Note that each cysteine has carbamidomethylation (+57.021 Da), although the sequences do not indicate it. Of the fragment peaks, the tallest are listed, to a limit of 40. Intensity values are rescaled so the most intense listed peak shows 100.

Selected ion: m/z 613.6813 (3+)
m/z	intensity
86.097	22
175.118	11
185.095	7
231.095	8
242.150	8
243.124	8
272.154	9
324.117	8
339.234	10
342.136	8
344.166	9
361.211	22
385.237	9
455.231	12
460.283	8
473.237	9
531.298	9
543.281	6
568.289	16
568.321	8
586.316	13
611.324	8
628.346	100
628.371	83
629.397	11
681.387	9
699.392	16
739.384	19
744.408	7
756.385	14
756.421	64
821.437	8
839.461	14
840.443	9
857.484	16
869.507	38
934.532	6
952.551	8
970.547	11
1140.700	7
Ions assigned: y1 175.118; y4 531.298; y5 628.346; y7 869.507; b2 231.095; b5 586.316; b6 699.392; b7 756.421; b9 970.547; y2-NH3 344.166; y5-NH3 611.324; y6-NH3 739.384; b3-H2O 342.136; b5-H2O 568.289; b6-H2O 681.387; b8-H2O 839.461; b9-H2O 952.551; int. LQ 242.150; imm L/I 86.097
Top hit: ETELLLGTLLQPAVWR (0.99)
Modified residues: none
Theoretical neutral mass: 1838.0302 Da
Bonds covered: 8 of 15
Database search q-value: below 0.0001
Source protein: Undifferentiated embryonic cell transcription factor 1 (UTF1, Q5T230)
Species: Homo sapiens
Precursor neutral mass: 1838.022 Da

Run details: The sample is from Homo sapiens. Sample details: material: induced pluripotent stem cells; strain: 32R1-P32. The proteins were cleaved with trypsin. Acquired on TripleTOF 5600.